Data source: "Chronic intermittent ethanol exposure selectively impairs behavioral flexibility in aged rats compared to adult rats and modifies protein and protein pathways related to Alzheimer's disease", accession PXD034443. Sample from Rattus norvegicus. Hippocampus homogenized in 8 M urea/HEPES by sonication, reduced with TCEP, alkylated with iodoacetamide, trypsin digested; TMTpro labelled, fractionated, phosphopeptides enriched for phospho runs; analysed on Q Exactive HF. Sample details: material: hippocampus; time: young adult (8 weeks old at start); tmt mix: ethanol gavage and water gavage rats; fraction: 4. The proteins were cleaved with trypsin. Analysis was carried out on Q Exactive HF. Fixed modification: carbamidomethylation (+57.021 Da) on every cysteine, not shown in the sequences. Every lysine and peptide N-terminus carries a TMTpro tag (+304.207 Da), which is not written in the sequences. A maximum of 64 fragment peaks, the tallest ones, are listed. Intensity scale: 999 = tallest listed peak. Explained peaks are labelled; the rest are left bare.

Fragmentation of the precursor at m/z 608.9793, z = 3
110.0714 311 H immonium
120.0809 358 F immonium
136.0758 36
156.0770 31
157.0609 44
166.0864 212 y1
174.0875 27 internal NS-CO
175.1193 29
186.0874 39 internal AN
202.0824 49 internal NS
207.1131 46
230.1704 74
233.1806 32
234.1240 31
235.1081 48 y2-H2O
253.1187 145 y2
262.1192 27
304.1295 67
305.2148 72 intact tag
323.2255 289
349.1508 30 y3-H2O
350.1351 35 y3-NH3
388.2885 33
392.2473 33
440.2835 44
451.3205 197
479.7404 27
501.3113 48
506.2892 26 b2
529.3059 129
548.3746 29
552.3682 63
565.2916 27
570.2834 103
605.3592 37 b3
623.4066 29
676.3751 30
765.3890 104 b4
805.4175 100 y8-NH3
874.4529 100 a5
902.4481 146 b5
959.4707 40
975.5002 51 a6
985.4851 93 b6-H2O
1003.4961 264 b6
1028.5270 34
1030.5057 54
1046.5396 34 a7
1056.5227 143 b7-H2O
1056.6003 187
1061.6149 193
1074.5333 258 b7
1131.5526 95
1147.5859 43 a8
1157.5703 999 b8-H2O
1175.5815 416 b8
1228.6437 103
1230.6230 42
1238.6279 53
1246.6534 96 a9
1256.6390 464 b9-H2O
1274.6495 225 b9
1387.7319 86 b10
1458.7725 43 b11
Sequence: NSVCHTATVIANSF
Certainty: firm, 98%
Molecular formula: C72[13C]7H126N20[15N]2O25S
Cleavages seen: 12 of 13
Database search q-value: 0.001
Protein: 26S proteasome non-ATPase regulatory subunit 1 (Psmd1, O88761)
Position in protein: 362-375
Measured neutral mass: 1823.916 Da
Peptide ends: one end was not made by the enzyme